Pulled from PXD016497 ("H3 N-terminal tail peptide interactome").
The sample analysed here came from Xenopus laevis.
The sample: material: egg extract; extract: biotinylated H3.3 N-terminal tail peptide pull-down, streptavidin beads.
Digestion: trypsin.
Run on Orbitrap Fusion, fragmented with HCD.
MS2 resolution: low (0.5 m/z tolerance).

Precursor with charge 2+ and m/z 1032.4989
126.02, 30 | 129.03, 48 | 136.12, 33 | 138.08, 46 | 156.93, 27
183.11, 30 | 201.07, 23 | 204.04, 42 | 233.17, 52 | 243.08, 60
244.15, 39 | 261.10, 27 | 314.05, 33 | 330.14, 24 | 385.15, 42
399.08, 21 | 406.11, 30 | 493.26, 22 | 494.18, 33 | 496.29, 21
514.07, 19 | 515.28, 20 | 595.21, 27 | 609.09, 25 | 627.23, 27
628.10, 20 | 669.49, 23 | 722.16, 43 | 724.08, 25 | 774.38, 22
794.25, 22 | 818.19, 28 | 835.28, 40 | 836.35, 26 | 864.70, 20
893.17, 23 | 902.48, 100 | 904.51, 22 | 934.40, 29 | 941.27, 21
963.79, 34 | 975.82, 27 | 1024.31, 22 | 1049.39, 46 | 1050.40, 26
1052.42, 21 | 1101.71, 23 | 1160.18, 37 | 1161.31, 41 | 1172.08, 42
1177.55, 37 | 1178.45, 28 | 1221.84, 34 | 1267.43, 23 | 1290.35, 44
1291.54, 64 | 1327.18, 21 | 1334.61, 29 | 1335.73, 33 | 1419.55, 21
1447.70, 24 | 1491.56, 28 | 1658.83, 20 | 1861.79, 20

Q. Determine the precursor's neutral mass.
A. 2062.983 Da. Working: subtract the proton mass 1.00728 from the m/z, then multiply by 2.

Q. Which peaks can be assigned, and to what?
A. 493.26 is y4 | 722.16 is y6 | 835.28 is y7 | 934.40 is y8 | 1049.39 is y9 | 1177.55 is y10 | 1290.35 is y11 | 1419.55 is y12 | 902.48 is y16^2 | 975.82 is y17^2 | 261.10 is b2 | 774.38 is b7 | 129.03 is y1-18 | 818.19 is y7-17 | 243.08 is b2-18 | 627.23 is b6-18 | 233.17 is a2 | 330.14 is a3 | 836.35 is y7 M+1 | 1050.40 is y9 M+1 | 1178.45 is y10 M+1

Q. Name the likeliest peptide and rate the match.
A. IFPSEAELQDVINDMQSK
Confidence: very strong, 99%

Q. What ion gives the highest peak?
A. The peak at m/z 902.48 comes from y16^2, that is, the last 16 residues (PSEAELQDVINDMQSK), charge 2+.

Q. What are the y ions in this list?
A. y4, y6, y7, y8, y9, y10, y11, y12, y16 and y17.

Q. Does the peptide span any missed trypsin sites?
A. None present.

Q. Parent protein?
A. DNA repair protein RAD50.L (rad50.L, A0A1L8GXM0), residues 687 to 704; it is shared, with other genes numbering 1.